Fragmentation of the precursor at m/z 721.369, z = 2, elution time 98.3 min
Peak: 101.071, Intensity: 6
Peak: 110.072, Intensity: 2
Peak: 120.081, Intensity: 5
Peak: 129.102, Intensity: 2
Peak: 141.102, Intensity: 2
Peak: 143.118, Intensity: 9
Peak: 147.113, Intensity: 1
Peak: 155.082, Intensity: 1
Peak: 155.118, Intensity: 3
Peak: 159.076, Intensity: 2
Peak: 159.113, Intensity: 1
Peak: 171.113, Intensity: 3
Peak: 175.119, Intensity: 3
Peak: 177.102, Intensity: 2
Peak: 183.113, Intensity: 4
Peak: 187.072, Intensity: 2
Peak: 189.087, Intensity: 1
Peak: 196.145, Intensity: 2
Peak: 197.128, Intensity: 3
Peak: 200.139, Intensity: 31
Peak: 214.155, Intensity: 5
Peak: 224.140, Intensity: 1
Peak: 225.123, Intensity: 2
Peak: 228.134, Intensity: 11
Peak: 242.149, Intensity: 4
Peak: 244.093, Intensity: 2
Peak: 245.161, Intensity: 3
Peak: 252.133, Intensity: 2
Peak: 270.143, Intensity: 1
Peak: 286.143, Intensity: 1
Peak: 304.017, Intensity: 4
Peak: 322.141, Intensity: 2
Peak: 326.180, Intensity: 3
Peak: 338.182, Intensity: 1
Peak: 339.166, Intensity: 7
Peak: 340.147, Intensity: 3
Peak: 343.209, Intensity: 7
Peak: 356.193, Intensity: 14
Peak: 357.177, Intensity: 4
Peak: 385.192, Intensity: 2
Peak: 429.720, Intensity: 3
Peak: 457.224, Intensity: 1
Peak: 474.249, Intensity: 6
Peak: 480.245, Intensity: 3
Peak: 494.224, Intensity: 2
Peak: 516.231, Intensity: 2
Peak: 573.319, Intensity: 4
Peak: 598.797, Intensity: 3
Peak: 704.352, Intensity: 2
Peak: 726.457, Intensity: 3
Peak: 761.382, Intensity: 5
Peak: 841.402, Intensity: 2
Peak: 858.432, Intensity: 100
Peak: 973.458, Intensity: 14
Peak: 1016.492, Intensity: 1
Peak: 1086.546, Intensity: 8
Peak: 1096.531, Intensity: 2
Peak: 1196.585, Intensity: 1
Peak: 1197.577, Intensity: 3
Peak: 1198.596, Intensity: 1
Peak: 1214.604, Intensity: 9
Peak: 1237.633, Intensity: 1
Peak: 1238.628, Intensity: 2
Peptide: NIQIDPGMVMPAR
Posterior probability: 99%
Theoretical neutral mass: 1440.7217 Da; Share of listed intensity explained: 77%; Source protein: Flagellar hook protein FlgE (flgE, A0AAI8QG01); Location: 169-181; Precursor neutral mass: 1440.723 Da
Peak identities: Imm-Q = 101.071 | internal PG = 155.082 | y1 = 175.119 | a2 = 200.139 | internal IQ-CO = 214.155 | b2 = 228.134 | internal IQ = 242.149 | y3-NH3 = 326.180 | b3-H2O = 338.182 | b3-NH3 = 339.166 | y3 = 343.209 | b3 = 356.193 | internal QID = 357.177 | internal PGMV = 385.192 | y8^2+ = 429.720 | y4-NH3 = 457.224 | y4 = 474.249 | internal PGMVM = 516.231 | y5 = 573.319 | y11-H2O^2+ = 598.797 | y6 = 704.352 | y7 = 761.382 | y8-NH3 = 841.402 | y8 = 858.432 | y9 = 973.458 | y10 = 1086.546 | b11 = 1196.585 | y11-NH3 = 1197.577 | y11 = 1214.604

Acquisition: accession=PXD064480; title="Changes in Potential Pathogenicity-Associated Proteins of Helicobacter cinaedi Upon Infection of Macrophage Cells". Organism: Helicobacter cinaedi CCUG 18818 = ATCC BAA-847. Experimental condition: strain: ATCC BAA-847. The protease here was trypsin. Data acquired on Q Exactive HF.